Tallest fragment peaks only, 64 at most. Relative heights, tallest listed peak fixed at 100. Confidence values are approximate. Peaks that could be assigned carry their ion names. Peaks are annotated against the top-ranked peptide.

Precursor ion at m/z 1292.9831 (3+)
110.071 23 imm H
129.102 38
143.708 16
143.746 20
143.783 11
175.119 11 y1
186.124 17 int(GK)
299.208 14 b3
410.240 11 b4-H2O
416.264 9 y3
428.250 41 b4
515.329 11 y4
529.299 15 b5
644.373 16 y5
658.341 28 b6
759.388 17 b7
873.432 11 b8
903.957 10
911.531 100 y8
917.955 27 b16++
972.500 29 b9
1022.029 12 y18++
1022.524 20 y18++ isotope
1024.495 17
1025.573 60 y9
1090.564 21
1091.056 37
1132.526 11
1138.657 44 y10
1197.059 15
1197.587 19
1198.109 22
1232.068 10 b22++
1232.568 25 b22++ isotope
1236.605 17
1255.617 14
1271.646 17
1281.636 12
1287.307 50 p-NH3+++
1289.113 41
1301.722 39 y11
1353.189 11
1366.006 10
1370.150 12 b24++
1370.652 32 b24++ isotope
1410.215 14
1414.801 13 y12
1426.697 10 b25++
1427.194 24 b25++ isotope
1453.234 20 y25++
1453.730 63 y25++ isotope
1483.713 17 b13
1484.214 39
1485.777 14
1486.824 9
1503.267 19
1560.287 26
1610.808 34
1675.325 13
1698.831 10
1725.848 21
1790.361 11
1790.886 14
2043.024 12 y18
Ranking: {"LGKETETNVSNYFTLHPDSEEALYLNPAVEVLQR": 0.99}
Theoretical neutral mass: 3875.9218 Da | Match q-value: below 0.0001 | Protein: HNH Cas9-type domain-containing protein (Amuc_2010, B2UP49) | Residues: 363-396 | Species: Akkermansia muciniphila | Residues whose order the peaks leave open: L1-K3, S10-F13, T14-H16, P17-A22, P27-V29, L32-Q33

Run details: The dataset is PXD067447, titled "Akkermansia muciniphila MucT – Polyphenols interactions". The sample originates from Akkermansia muciniphila ATCC BAA-835. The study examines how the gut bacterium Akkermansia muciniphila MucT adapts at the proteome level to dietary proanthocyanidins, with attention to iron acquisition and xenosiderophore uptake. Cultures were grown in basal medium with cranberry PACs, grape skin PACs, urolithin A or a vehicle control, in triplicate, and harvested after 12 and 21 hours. Conditions of this sample: strain: MucT (ATCC BAA-835); material: cells; medium: basal medium; treatment: vehicle control; time: 12 h. Protein cleavage by trypsin. Run on Orbitrap Exploris 480, fragmented with HCD.